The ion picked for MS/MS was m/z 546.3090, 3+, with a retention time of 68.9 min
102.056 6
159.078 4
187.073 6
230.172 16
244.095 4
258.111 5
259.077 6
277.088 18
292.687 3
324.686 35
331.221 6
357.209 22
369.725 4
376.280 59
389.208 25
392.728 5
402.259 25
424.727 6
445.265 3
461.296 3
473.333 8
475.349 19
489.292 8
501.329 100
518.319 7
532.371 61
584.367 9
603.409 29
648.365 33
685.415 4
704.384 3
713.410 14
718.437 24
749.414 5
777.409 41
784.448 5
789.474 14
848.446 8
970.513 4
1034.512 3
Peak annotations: {"y1": 376.280, "y2": 475.349, "y3": 532.371, "y4": 603.409, "y5": 718.437, "y6": 789.474, "b1": 331.221, "b2": 402.259, "b3": 501.329, "b4": 648.365, "b5": 777.409, "b6": 848.446, "b8": 1034.512, "b4-CH4SO": 584.367, "b5-CH4SO": 713.410, "b6-CH4SO": 784.448, "b8-CH4SO": 970.513, "a3": 473.333, "a5": 749.414, "AD-CO internal": 159.078, "AD internal": 187.073, "DAG internal": 244.095, "AAD internal": 258.111, "M[Oxidation]E-H2O internal": 259.077, "M[Oxidation]E internal": 277.088, "immonium E": 102.056, "intact tag": 230.172}
Possible sequences:
- [TMT6plex]-TAVM[Oxidation]EAADAGVK[TMT6plex]	99%
Modifications: a TMT 6/10/11-plex tag on the N-terminus, oxidation on M4 and a TMT 6/10/11-plex tag on K12
Theoretical neutral mass: 1635.8908 Da
Mass error: +8.8 ppm
Share of listed intensity explained: 81%
Protein: CoA-binding domain protein (Dhaf_3087, B8G049)
Neutral mass: 1635.905 Da
Order taken from the database: none

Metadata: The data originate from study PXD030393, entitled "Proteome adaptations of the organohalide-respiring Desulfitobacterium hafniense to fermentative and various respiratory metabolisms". The origin of the sample is Desulfitobacterium hafniense DCB-2. enzyme=trypsin. Instrument used: Orbitrap Fusion Lumos. Fragmentation used: HCD.